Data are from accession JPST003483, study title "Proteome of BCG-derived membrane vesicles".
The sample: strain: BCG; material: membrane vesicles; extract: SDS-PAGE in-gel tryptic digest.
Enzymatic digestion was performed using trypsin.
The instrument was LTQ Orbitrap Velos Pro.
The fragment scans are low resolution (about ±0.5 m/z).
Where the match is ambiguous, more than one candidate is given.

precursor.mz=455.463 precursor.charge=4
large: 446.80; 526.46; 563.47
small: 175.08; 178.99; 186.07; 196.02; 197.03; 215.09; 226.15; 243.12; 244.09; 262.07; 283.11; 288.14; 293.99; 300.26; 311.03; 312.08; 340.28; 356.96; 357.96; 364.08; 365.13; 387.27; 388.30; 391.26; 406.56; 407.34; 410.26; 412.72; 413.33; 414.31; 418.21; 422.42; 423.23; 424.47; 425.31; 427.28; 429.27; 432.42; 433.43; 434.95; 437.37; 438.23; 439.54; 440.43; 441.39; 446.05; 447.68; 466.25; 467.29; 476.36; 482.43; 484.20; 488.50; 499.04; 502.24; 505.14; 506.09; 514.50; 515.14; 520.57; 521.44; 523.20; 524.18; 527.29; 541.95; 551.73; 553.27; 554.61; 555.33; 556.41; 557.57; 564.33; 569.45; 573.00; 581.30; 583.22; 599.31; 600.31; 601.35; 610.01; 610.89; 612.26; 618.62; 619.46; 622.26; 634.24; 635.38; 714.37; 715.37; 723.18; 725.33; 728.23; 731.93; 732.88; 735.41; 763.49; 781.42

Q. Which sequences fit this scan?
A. LENPEQHKDFDTAM[Oxidation]K [secure]

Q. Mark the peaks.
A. 526.46 -> y13+++, 569.45 -> y14+++, 488.50 -> y12+++ or b8++, 520.57 -> y13-H2O+++ or y13-NH3+++, 215.09 -> a2, 243.12 -> b2, 466.25 -> y4, 581.30 -> y5, 467.29 -> y4 iso1

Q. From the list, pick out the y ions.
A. y4, y5, y13 and y14.

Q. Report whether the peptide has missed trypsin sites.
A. 1, namely after K8.

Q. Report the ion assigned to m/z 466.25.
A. The peak at m/z 466.25 is y4: the last 4 residues (TAMK), charge 1+.

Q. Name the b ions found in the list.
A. b2.